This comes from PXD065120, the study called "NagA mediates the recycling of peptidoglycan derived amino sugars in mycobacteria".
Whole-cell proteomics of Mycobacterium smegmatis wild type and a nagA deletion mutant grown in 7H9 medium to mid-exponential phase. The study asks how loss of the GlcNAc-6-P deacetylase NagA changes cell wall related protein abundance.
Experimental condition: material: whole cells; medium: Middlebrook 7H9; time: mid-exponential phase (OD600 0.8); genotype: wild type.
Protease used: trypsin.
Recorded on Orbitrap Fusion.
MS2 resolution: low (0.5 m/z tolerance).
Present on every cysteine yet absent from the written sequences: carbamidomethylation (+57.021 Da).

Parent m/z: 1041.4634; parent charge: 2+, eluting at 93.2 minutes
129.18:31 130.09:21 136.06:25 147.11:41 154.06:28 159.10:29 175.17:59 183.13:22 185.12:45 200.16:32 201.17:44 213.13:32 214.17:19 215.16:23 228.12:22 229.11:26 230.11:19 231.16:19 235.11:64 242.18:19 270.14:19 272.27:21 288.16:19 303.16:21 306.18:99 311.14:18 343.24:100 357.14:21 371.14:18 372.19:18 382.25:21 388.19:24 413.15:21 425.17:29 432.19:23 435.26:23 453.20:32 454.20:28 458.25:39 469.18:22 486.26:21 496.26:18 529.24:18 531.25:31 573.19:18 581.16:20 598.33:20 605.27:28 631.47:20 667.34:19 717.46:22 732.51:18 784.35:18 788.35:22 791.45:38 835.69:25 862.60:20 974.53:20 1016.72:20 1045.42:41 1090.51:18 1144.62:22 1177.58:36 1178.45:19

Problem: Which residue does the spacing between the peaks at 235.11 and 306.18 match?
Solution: Gap: 71.07 | Match: alanine (A) | Residue mass: 71.04

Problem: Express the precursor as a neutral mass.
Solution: The neutral mass is 2080.912 Da, from (m/z − 1.00728) × 2.

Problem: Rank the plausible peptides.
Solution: SM(+15.99)AFYASMSIADGEFDPVK
Conf.: confident, 99%

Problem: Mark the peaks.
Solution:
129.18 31 y1-H2O
130.09 21 ?
136.06 25 immonium Y
147.11 41 y1
154.06 28 ?
159.10 29 ?
175.17 59 ?
183.13 22 ?
185.12 45 ?
200.16 32 ?
201.17 44 ?
213.13 32 ?
214.17 19 ?
215.16 23 ?
228.12 22 y2-H2O
229.11 26 ?
230.11 19 ?
231.16 19 ?
235.11 64 b2
242.18 19 ?
270.14 19 ?
272.27 21 ?
288.16 19 b3-H2O
303.16 21 ?
306.18 99 b3
311.14 18 ?
343.24 100 y3
357.14 21 ?
371.14 18 ?
372.19 18 ?
382.25 21 ?
388.19 24 ?
413.15 21 ?
425.17 29 a4
432.19 23 ?
435.26 23 b4-H2O
453.20 32 b4
454.20 28 ?
458.25 39 y4
469.18 22 ?
486.26 21 ?
496.26 18 ?
529.24 18 ?
531.25 31 ?
573.19 18 ?
581.16 20 ?
598.33 20 b5-H2O
605.27 28 y5
631.47 20 ?
667.34 19 ?
717.46 22 ?
732.51 18 ?
784.35 18 ?
788.35 22 ?
791.45 38 y7
835.69 25 ?
862.60 20 ?
974.53 20 ?
1016.72 20 ?
1045.42 41 ?
1090.51 18 y10
1144.62 22 ?
1177.58 36 y11
1178.45 19 y11 isotope